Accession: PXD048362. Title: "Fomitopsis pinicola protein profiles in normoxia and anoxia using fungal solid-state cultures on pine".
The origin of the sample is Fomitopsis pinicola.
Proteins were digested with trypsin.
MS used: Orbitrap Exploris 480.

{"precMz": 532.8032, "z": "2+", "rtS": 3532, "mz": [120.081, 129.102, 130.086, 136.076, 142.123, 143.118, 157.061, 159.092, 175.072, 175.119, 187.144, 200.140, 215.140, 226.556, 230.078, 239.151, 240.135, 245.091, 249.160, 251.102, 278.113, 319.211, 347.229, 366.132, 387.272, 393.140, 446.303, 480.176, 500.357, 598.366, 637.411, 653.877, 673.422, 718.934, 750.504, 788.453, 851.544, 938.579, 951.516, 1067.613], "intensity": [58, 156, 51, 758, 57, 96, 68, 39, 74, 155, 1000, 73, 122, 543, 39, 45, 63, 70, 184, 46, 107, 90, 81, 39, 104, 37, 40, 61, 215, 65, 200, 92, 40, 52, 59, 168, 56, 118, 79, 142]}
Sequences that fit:
1. LYDNLVSLK (99%)
Precursor mass error: +0.5 ppm
Matched intensity: 31%
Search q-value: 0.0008
Order not fixed by the main ion series: N4-L5, S7-K9
Fragment assignments:
  129.102 y1-H2O
  130.086 y1-NH3
  136.076 Imm-Y
  215.140 y4-NH3^2
  249.160 a2
  347.229 y3
  393.140 int. YDN
  446.303 y4
  673.422 y6
  788.453 y7
  951.516 y8